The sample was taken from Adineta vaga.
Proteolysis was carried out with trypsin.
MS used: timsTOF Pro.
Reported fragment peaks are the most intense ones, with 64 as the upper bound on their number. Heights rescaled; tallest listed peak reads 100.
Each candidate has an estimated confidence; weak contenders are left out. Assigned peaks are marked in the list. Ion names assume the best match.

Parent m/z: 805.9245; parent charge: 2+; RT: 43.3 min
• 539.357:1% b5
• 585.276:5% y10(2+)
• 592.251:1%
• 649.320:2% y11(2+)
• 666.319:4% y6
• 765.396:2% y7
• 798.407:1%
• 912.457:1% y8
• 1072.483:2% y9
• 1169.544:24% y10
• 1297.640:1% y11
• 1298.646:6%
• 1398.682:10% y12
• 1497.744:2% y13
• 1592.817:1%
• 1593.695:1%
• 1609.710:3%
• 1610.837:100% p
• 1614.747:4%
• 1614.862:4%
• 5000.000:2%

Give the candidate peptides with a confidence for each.
LVTKPC[+57.0215]FVGEGFTR
Certainty: 99%

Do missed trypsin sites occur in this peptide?
None.

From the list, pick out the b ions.
b5.